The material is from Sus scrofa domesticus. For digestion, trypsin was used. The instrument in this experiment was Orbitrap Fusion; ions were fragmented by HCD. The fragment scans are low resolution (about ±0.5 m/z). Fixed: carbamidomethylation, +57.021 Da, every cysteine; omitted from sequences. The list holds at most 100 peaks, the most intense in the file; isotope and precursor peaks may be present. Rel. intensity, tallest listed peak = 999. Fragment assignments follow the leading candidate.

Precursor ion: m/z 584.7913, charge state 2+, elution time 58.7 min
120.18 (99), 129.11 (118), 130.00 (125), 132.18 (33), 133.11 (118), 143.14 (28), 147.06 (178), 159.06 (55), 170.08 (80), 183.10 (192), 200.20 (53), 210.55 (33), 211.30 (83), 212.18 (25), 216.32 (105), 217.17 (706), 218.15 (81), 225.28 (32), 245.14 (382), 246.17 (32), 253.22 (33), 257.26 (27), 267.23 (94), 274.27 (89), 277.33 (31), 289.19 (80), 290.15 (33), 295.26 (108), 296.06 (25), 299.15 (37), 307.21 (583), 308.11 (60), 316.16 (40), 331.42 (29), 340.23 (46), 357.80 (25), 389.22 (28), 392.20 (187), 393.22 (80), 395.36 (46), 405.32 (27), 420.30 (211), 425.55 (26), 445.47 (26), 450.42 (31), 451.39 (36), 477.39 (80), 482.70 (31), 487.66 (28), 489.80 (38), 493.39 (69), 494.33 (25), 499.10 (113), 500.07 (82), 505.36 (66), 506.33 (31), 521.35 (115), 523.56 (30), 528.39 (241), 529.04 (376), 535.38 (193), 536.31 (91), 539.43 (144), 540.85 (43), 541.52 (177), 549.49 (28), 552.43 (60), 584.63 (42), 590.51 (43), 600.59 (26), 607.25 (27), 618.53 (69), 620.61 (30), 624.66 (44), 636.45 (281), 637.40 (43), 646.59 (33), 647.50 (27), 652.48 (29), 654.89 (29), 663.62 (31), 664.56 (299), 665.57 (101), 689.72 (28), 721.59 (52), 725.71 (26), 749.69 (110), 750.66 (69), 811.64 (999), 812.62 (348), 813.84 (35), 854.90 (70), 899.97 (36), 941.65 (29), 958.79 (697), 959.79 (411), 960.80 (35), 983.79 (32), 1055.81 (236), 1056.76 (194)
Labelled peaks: 147.06 = y1, 307.21 = y2, 420.30 = y3, 535.38 = y4, 664.56 = y5, 811.64 = y6, 958.79 = y7, 1055.81 = y8, 528.39 = y8^2+, 211.30 = b2, 505.36 = b4, 749.69 = b6, 941.65 = y7-NH3, 120.18 = imm(F), 536.31 = y4 isotope, 665.57 = y5 isotope, 750.66 = b6 isotope, 812.62 = y6 isotope, 959.79 = y7 isotope, 1056.76 = y8 isotope
Best candidate: IPFFEDICK
How sure: secure
Competing matches: none
PTMs: only the fixed ones; Chemical formula: C55H81N11O15S; Calculated mass: 1167.5634 Da; Order not fixed by the main ion series: none